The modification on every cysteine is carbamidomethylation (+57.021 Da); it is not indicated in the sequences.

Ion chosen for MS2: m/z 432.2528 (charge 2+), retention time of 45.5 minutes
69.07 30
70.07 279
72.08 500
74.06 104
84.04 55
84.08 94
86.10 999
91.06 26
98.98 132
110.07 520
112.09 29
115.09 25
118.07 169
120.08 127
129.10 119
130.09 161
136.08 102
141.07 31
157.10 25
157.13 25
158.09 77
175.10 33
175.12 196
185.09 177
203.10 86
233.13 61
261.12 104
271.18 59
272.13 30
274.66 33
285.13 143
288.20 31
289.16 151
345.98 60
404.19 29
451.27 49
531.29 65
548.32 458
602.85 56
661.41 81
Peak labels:
175.12,y1
288.20,y2
451.27,y3
548.32,y4
274.66,y4++
661.41,y5
203.10,b2
158.09,y1-NH3
271.18,y2-NH3
531.29,y4-NH3
185.09,b2-H2O
74.06,a1
175.10,a2
233.13,internal PY-CO
261.12,internal PY
70.07,imm(P)
86.10,imm(L/I)
112.09,imm(R-NH3)
136.08,imm(Y)
Suggested sequence: TTIPYIR (tentative) or TTIPYLR (tentative)
Mass alone cannot separate the I and L versions.

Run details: Species sampled: Hyphomicrobium sp. MC8b. The sample: strain: MC8b; material: cells; medium: mineral minimal medium; time: exponential phase; genome: PRJEB40967. Proteolytic enzyme: trypsin. The data come from Q Exactive HF.